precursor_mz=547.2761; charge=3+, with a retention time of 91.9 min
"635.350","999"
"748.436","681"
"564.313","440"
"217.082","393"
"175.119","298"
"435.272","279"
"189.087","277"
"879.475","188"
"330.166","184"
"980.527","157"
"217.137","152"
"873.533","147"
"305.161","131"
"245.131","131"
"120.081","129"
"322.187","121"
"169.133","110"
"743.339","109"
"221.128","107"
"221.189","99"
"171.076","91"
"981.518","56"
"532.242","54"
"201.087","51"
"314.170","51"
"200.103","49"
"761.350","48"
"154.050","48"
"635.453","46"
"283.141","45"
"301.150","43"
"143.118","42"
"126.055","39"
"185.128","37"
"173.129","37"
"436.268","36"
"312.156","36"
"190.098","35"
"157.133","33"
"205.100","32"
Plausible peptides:
1. SELMAQTMLAELFR (prob. 99%)
Modified residues: none | Calculated mass: 1638.8109 Da | Mass error: -2.7 ppm | Share of listed intensity explained: 86% | Backbone bonds with an ion: 11 of 13 | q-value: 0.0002 | Source protein: Uncharacterized HTH-type transcriptional regulator Rv0043c (Rv0043c, P9WMG9) | Observed mass: 1638.806 Da
Ions assigned:
"635.350","999" (y5)
"748.436","681" (y6)
"564.313","440" (y4)
"217.082","393" (b2)
"175.119","298" (y1)
"435.272","279" (y3)
"189.087","277" (a2)
"879.475","188" (y7)
"330.166","184" (b3)
"980.527","157" (y8)
"217.137","152" (internal-LM-CO)
"873.533","147" (none)
"305.161","131" (y2-NH3)
"245.131","131" (internal-LM)
"120.081","129" (imm. F)
"322.187","121" (y2)
"169.133","110" (none)
"743.339","109" (b7-H2O)
"221.128","107" (none)
"221.189","99" (none)
"171.076","91" (none)
"981.518","56" (y8 isotope)
"532.242","54" (b5)
"201.087","51" (internal-AE)
"314.170","51" (internal-LAE)
"200.103","49" (internal-AQ)
"761.350","48" (b7)
"154.050","48" (none)
"635.453","46" (none)
"283.141","45" (internal-AQT-H2O)
"301.150","43" (internal-AQT)
"143.118","42" (none)
"126.055","39" (none)
"185.128","37" (internal-LA)
"173.129","37" (none)
"436.268","36" (y3 isotope)
"312.156","36" (b3-H2O)
"190.098","35" (none)
"157.133","33" (internal-LA-CO)
"205.100","32" (none)

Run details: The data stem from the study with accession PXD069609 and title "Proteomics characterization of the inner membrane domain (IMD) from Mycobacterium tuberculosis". Species: Mycobacterium tuberculosis TBR27. Sample details: material: inner membrane domain fraction; medium: Middlebrook 7H9 with OADC. The proteins underwent trypsin digestion. The data come from Q Exactive.